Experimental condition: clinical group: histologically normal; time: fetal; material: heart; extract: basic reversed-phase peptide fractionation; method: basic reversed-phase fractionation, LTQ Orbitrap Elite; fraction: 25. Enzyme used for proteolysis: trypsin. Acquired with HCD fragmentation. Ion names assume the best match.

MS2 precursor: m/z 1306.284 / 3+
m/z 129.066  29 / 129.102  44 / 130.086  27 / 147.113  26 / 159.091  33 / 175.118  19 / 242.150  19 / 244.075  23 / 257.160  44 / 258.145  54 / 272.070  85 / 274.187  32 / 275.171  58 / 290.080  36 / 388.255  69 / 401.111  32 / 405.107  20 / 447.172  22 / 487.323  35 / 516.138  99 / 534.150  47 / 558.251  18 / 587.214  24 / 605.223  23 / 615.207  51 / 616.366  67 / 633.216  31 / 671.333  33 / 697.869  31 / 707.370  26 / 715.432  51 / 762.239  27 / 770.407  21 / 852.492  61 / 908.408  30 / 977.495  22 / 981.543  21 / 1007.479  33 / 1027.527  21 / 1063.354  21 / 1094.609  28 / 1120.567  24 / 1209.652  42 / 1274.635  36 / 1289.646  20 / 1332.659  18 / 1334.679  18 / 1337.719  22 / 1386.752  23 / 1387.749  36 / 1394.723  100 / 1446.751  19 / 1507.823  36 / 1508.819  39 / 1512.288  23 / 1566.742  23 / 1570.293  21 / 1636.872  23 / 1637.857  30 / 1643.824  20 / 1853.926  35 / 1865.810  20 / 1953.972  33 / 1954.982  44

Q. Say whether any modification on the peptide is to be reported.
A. Yes, it bears carbamidomethylation on C2 and oxidation on M6.

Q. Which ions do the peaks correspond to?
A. 129.102: y1-H2O; 130.086: y1-NH3; 147.113: y1; 159.091: Imm-W; 242.150: int LQ; 257.160: y2-H2O; 258.145: y2-NH3; 272.070: b2-H2O; 275.171: y2; 290.080: b2; 388.255: y3; 401.111: b3-H2O; 405.107: int C(+57.02)ED; 447.172: int TSEE; 487.323: y4; 516.138: b4-H2O; 534.150: b4; 605.223: a5; 615.207: b5-H2O; 616.366: y5; 633.216: b5; 697.869: y12++; 715.432: y6; 762.239: b6-H2O; 852.492: y7; 977.495: y17++; 981.543: y8; 1063.354: b8-H2O; 1094.609: y9; 1209.652: y10; 1337.719: y11; 1394.723: y12; 1507.823: y13; 1508.819: y13 13C; 1636.872: y14; 1953.972: y17; 1954.982: y17 13C

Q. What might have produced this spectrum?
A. EC(+57.02)EDVM(+15.99)DWINDKEAIVTSEELGQDLEHVEVLQK
Conf.: 99%

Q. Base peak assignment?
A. Assignment for m/z 1394.723: y12, i.e. the last 12 residues (GQDLEHVEVLQK), charge 1+.

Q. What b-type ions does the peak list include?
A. b2, b4 and b5.